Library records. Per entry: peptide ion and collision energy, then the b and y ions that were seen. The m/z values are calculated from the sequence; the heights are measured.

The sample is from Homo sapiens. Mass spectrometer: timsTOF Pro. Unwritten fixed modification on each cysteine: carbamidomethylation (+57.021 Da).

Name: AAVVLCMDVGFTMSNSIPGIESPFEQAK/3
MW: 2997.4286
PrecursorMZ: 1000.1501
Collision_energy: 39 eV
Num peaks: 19
242.150 60 b3
341.218 41 b4
454.302 100 b5
601.806 53 y11^2+
614.333 41 b6
658.348 35 y12^2+
719.372 23 y6
745.374 44 b7
802.402 77 y15^2+
806.404 10 y7
867.922 39 y16^2+
918.446 92 y17^2+
935.447 20 y8
959.469 11 b9
1105.552 34 y10
1202.605 97 y11
1264.606 42 b12
1273.074 36 y23^2+
1329.616 9 y24^2+

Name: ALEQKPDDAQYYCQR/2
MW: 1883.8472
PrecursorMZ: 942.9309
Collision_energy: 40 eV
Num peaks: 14
314.171 70 b3
442.230 76 b4
463.208 70 y3
570.325 91 b5
626.271 65 y4
667.377 69 b6
782.404 51 b7
789.335 62 y5
897.431 24 b8
917.393 11 y6
988.431 100 y7
1103.458 12 y8
1315.537 42 y10
1422.654 57 b12

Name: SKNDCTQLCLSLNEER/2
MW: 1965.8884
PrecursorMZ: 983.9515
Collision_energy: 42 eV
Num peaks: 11
445.204 48 b4
547.247 71 y4
605.235 21 b5
660.331 100 y5
706.282 73 b6
747.363 67 y6
834.341 46 b7
860.447 54 y7
947.425 19 b8
1020.478 44 y8
1220.540 63 b10

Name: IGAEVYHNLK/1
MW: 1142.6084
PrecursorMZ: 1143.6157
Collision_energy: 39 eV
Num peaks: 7
511.299 22 y4
633.324 63 b6
674.362 78 y5
770.383 90 b7
884.426 100 b8
997.510 47 b9
1030.532 53 y9

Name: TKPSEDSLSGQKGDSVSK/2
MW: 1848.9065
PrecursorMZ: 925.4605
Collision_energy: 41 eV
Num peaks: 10
234.145 68 y2
420.245 98 y4
592.294 44 y6
658.304 47 b6
848.447 100 y8
858.420 56 b8
905.469 53 y9
945.452 18 b9
1307.644 16 y13
1430.676 34 b14

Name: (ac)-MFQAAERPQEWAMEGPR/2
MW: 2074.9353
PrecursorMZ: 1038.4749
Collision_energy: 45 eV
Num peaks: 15
321.127 78 b2
329.193 18 y3
449.185 100 b3
520.222 42 b4
589.276 20 y5
591.260 55 b5
660.313 95 y6
720.302 53 b6
846.393 96 y7
876.403 80 b7
973.456 22 b8
975.435 98 y8
1200.547 20 y10
1230.557 47 b10
1416.636 75 b11

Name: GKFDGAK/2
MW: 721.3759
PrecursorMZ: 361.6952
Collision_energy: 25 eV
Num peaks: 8
218.150 47 y2
275.171 64 y3
333.192 31 b3
390.198 34 y4
448.219 32 b4
505.241 58 b5
537.267 100 y5
665.362 30 y6

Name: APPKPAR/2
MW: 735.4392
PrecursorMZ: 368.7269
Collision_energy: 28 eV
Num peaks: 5
246.156 13 y2
343.209 28 y3
471.304 27 y4
568.357 100 y5
665.409 11 y6

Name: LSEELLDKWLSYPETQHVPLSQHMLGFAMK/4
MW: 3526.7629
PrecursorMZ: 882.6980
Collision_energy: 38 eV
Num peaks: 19
278.153 43 y2
349.190 17 y3
459.209 40 b4
553.280 35 y5
614.335 100 b10^2+
631.823 13 y11^2+
657.851 60 b11^2+
680.349 30 y12^2+
685.377 13 b6
798.413 12 y14^2+
912.966 61 y16^2+
928.499 40 b8
934.464 25 y8
1026.014 80 y18^2+
1085.047 25 b18^2+
1133.573 17 b19^2+
1151.061 49 y20^2+
1190.115 29 b20^2+
1359.691 15 y12

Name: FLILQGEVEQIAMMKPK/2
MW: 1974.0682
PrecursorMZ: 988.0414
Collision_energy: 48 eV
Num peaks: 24
244.166 60 y2
261.160 100 b2
372.261 79 y3
374.244 68 b3
487.328 82 b4
503.301 58 y4
615.386 49 b5
634.341 34 y5
672.408 19 b6
705.379 18 y6
801.451 33 b7
818.463 7 y7
900.519 18 b8
946.521 10 y8
1029.562 21 b9
1075.564 33 y9
1157.620 49 b10
1174.632 20 y10
1270.704 15 b11
1303.675 28 y11
1341.741 32 b12
1360.696 34 y12
1488.755 35 y13
1601.839 37 y14

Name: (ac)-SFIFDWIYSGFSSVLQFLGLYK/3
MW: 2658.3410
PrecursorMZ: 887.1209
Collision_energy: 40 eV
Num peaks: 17
277.118 100 b2
310.176 57 y2
390.202 68 b3
480.282 16 y4
491.292 94 y8^2+
537.271 53 b4
584.342 55 y10^2+
593.366 77 y5
652.298 70 b5
701.392 73 y12^2+
740.434 65 y6
838.377 14 b6
854.951 64 y15^2+
868.493 34 y7
951.461 68 b7
981.577 39 y8
1062.046 30 y18^2+

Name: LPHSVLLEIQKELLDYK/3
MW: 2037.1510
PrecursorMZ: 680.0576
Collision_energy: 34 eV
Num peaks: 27
310.176 79 y2
324.197 71 b6^2+
348.203 48 b3
425.203 90 y3
454.758 48 y7^2+
501.803 54 b9^2+
534.303 28 b5
538.287 50 y4
575.329 43 y9^2+
647.388 21 b6
651.371 9 y5
694.401 66 b12^2+
696.393 46 y11^2+
750.943 48 b13^2+
752.935 79 y12^2+
760.472 24 b7
780.414 20 y6
845.985 46 y14^2+
864.998 43 b15^2+
889.514 39 b8
908.509 23 y7
914.514 100 y15^2+
963.041 51 y16^2+
1036.567 53 y8
1130.657 50 b10
1278.694 10 y10
1690.963 10 y14

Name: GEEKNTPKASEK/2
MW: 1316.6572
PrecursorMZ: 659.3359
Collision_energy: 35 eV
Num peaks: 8
276.155 23 y2
444.209 57 b4
558.252 26 b5
659.299 83 b6
659.372 100 y6
760.420 49 y7
874.463 56 y8
1042.516 33 b10

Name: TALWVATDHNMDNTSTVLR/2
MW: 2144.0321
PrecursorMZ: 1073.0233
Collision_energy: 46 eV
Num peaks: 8
472.255 100 b4
571.324 72 b5
575.351 22 y5
676.399 72 y6
743.409 52 b7
790.442 80 y7
1150.552 22 y10
1287.611 44 y11